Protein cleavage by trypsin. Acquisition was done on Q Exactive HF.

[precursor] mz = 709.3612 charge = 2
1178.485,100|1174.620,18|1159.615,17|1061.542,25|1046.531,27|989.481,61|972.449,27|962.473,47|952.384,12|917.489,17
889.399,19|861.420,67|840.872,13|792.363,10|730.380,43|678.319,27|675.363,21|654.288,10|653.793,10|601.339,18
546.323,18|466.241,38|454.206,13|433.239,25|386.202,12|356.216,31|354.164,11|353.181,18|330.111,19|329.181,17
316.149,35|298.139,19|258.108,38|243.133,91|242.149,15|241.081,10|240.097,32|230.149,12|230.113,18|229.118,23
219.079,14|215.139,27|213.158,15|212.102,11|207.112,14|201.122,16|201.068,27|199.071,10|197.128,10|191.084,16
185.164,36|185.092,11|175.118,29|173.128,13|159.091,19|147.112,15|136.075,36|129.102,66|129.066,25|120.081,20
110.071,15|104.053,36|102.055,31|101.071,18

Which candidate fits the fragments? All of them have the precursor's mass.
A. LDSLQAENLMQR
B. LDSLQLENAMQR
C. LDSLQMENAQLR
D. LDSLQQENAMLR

Choice C, LDSLQMENAQLR.

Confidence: 99%
Peak identities:
ion	m/z
Imm-Q	101.071
Imm-E	102.055
Imm-M	104.053
y1	175.118
a2	201.122
b2	229.118
b3-H2O	298.139
b3	316.149
SLQ internal	329.181
y5	601.339
y6	730.380
y7	861.420
y8-NH3	972.449
y8	989.481